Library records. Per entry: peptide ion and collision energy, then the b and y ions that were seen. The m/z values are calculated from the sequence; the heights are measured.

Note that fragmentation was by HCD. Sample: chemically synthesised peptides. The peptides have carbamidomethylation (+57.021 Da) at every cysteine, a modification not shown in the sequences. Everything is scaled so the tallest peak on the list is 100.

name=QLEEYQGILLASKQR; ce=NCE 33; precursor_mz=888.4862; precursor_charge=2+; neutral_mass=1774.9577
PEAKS
175.1190,16 = y_1
242.1499,23 = b_2
303.1775,9 = y_2
371.1925,20 = b_3
431.2725,9 = y_3
500.2351,12 = b_4
518.3045,29 = y_4
557.3406,2 = y_10(2+)
589.3416,43 = y_5
638.8723,2 = y_11(2+)
663.2985,5 = b_5
702.4257,40 = y_6
767.9149,6 = y_13(2+)
791.3570,2 = b_6
815.5098,73 = y_7
928.5938,16 = y_8
985.6153,100 = y_9
1113.6738,62 = y_10
1276.7372,41 = y_11
1405.7798,20 = y_12
1534.8224,20 = y_13

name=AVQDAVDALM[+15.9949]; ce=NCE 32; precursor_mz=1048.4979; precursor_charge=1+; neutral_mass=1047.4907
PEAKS
166.0532,45 = y_1
171.1128,15 = b_2
279.1373,41 = y_2
299.1714,26 = b_3
350.1744,10 = y_3
414.1983,74 = b_4
465.2014,13 = y_4
485.2354,100 = b_5
564.2698,13 = y_5
584.3038,26 = b_6
699.3308,26 = b_7
770.3679,22 = b_8
883.4520,4 = b_9

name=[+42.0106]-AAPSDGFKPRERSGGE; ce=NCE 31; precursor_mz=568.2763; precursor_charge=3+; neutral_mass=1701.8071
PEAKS
185.0921,11 = b_2
444.2201,2 = y_8(2+)
505.2365,1 = y_5
508.2676,2 = y_9(2+)
581.8018,2 = y_10(2+)
610.3126,45 = y_11(2+)
667.8260,26 = y_12(2+)
711.3420,82 = y_13(2+)
759.8684,100 = y_14(2+)
795.3870,8 = y_15(2+)

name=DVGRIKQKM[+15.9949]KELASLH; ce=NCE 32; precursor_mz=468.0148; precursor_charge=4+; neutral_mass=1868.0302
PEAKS
156.0768,100 = y_1
215.1026,9 = b_2
269.1608,9 = y_2
270.6606,2 = y_5(2+)
356.1928,12 = y_3
399.2294,5 = y_7(2+)
400.9009,2 = b_10(3+)
427.2299,26 = y_4
428.2252,8 = b_4
443.9151,7 = b_11(3+)
463.2825,2 = b_8(2+)
472.7471,2 = y_8(2+)
481.6098,4 = b_12(3+)
505.2888,5 = b_13(3+)
533.3117,5 = y_13(3+)
534.2995,4 = b_14(3+)
536.8002,4 = b_9(2+)
540.3140,16 = y_5
541.3093,7 = b_5
552.3189,53 = y_14(3+)
571.9942,1 = b_15(3+)
585.3417,3 = y_15(3+)
600.8477,4 = b_10(2+)
664.8714,1 = y_11(2+)
665.3690,3 = b_11(2+)
721.9110,1 = b_12(2+)
797.4628,4 = b_7
800.9456,3 = b_14(2+)

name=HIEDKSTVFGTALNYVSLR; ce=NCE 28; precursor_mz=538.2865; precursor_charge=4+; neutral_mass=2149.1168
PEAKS
175.1190,10 = y_1
237.6554,2 = y_4(2+)
251.1503,10 = b_2
288.2030,6 = y_2
319.1870,4 = y_5(2+)
375.2350,100 = y_3
380.1928,2 = b_3
455.7351,4 = b_8(2+)
474.3035,71 = y_4
495.2198,3 = b_4
557.7800,2 = b_10(2+)
559.6141,2 = b_15(3+)
608.3038,8 = b_11(2+)
623.3148,3 = b_5
637.3668,43 = y_5
643.8224,40 = b_12(2+)
700.3644,13 = b_13(2+)
751.4097,35 = y_6
757.3859,24 = b_14(2+)
838.9175,4 = b_15(2+)
864.4938,2 = y_7
910.4629,3 = b_8

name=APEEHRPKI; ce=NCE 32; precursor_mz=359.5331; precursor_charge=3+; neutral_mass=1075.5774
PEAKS
132.1019,21 = y_1
169.0972,21 = b_2
325.7085,58 = y_5(2+)
357.2496,36 = y_3
390.2298,17 = y_6(2+)
454.7511,45 = y_7(2+)
503.2774,42 = y_8(2+)
513.3508,46 = y_4
650.4097,100 = y_5
779.4523,63 = y_6
908.4948,78 = y_7

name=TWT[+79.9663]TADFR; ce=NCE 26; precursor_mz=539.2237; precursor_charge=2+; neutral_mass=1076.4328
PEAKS
175.1190,12 = y_1
288.1343,100 = b_2
322.1874,81 = y_2
437.2143,18 = y_3
469.1483,13 = b_3
488.6999,25 = y_7(2+)
508.2514,27 = y_4
609.2991,52 = y_5
756.2600,6 = b_6
790.3131,56 = y_6

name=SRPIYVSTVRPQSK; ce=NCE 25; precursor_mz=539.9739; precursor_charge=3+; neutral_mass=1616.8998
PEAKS
147.1128,48 = y_1
234.1448,28 = y_2
244.1404,30 = b_2
308.1823,4 = y_5(2+)
309.1739,14 = b_5(2+)
357.7165,6 = y_6(2+)
358.7081,21 = b_6(2+)
402.2242,8 = b_7(2+)
408.2403,16 = y_7(2+)
451.7563,46 = y_8(2+)
454.2773,31 = b_4
459.2562,24 = y_4
501.2906,11 = y_9(2+)
580.3328,55 = b_10(2+)
582.8222,11 = y_10(2+)
615.3573,17 = y_5
617.3406,100 = b_5
687.8906,95 = y_12(2+)
692.8884,62 = b_12(2+)
714.4257,21 = y_6
716.4090,42 = b_6
736.4044,84 = b_13(2+)
803.4410,8 = b_7
815.4734,31 = y_7
902.5054,79 = y_8
904.4887,9 = b_8
1001.5738,6 = y_9

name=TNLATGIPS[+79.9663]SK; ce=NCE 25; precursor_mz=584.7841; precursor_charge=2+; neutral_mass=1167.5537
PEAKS
147.1128,7 = y_1
216.0979,100 = b_2
329.1819,64 = b_3
400.2191,93 = b_4
401.1432,2 = y_3
477.2388,3 = y_9(2+)
498.1960,70 = y_4
501.2667,7 = b_5
534.2603,4 = y_10(2+)
558.2882,9 = b_6
611.2800,7 = y_5
668.3015,43 = y_6
671.3723,58 = b_7
769.3492,77 = y_7
840.3863,72 = y_8
953.4703,45 = y_9

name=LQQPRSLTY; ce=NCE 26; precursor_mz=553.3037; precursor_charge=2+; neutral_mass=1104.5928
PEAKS
182.0812,18 = y_1
242.1499,66 = b_2
283.1288,18 = y_2
370.2085,20 = b_3
412.2429,2 = b_7(2+)
432.7323,2 = y_7(2+)
462.7667,11 = b_8(2+)
496.7616,8 = y_8(2+)
623.3624,2 = b_5
639.3461,3 = y_5
710.3944,2 = b_6
736.3988,84 = y_6
823.4785,20 = b_7
864.4574,100 = y_7
924.5261,16 = b_8
992.5160,4 = y_8

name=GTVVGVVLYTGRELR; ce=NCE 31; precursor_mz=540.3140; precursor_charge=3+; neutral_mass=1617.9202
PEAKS
159.0764,5 = b_2
175.1190,5 = y_1
258.1448,8 = b_3
288.2030,12 = y_2
357.2133,2 = b_4
417.2456,1 = y_3
447.7432,2 = y_7(2+)
504.2853,5 = y_8(2+)
553.8195,13 = y_9(2+)
603.3537,11 = y_10(2+)
631.8644,100 = y_11(2+)
681.3986,67 = y_12(2+)
730.9328,18 = y_13(2+)

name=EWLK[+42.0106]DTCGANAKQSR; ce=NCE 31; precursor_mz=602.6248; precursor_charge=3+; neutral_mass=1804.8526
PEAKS
175.1190,3 = y_1
262.1510,7 = y_2
316.1292,11 = b_2
352.1959,4 = y_6(2+)
390.2096,12 = y_3
416.2252,8 = y_8(2+)
496.2405,24 = y_9(2+)
518.3045,10 = y_4
546.7643,41 = y_10(2+)
589.3416,11 = y_5
604.2778,100 = y_11(2+)
689.3306,93 = y_12(2+)
703.3846,18 = y_6
745.8726,48 = y_13(2+)
774.4217,6 = y_7
831.4431,28 = y_8
991.4738,15 = y_9
1092.5215,11 = y_10
1207.5485,14 = y_11